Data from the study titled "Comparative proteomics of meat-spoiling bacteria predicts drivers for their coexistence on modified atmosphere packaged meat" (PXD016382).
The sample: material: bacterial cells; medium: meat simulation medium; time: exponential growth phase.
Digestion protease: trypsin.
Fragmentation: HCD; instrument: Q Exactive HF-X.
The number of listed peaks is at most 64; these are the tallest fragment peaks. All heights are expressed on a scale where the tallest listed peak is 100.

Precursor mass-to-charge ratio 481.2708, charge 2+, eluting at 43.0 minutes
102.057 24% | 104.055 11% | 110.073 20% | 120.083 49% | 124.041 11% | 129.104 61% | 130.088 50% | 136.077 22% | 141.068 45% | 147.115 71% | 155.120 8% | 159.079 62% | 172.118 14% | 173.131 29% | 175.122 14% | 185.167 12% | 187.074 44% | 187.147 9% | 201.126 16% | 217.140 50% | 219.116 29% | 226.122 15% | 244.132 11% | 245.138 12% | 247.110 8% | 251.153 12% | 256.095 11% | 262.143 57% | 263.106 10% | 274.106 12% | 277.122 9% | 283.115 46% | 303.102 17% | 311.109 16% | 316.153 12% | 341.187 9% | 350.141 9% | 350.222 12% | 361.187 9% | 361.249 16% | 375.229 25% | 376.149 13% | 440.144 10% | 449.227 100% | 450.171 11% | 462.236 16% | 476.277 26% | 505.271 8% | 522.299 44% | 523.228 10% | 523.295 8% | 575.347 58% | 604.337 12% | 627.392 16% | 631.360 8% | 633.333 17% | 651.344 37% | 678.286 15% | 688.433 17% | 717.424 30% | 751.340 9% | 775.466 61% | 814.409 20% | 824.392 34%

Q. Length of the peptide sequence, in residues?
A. 9 amino acid residues.

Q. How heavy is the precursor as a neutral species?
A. The expression (m/z − 1.00728) × 2 evaluates to 960.527 Da.

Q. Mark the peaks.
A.
* 147.115 = y1
* 361.249 = y3
* 476.277 = y4
* 575.347 = y5
* 688.433 = y6
* 775.466 = y7
* 187.074 = b2
* 274.106 = b3
* 129.104 = y1-H2O
* 130.088 = y1-NH3
* 256.095 = b3-H2O
* 159.079 = a2
* 316.153 = VDT internal
* 102.057 = E immonium

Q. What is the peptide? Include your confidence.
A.
1) GESLVDTLK, probability 0.99
Probably co-isolated: M[Oxidation]YEFLDK, 2+, precursor 481.23. Ions: y2 262.143, b2 311.109, y3 375.229, y4 522.299, y5 651.344, y6 814.409